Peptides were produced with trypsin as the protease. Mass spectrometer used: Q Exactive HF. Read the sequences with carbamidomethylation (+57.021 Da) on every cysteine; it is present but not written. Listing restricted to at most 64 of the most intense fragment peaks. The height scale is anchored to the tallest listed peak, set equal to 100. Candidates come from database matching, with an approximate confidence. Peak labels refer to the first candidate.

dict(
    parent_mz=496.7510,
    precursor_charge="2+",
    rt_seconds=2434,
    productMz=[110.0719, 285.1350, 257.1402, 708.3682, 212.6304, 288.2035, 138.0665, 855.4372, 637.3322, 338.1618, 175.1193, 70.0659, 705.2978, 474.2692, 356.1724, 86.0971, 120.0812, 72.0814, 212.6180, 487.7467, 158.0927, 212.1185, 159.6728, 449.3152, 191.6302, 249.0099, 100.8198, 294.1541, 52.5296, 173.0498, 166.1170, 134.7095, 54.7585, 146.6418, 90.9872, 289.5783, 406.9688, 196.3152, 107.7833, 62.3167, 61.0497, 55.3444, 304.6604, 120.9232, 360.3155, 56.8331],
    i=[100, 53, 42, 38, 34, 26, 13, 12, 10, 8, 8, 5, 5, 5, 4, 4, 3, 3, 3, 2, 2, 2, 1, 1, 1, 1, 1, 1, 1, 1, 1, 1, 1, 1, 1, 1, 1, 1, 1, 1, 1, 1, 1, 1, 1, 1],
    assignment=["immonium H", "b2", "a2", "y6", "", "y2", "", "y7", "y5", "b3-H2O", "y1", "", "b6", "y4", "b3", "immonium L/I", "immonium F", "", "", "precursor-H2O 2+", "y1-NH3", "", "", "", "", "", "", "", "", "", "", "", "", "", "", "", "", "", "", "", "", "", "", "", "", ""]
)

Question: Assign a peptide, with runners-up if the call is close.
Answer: HFAYGELR
Reliability: 0.99

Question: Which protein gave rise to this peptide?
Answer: Alpha-amylase (CNAG_03146, J9VPG5), residues 462 to 469.

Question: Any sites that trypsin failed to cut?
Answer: None were missed.

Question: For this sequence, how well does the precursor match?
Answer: The calculated m/z is 496.7511, so the error is -0.1 ppm.

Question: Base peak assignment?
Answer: The signal at m/z 110.0719 is annotated immonium H: the immonium ion of histidine.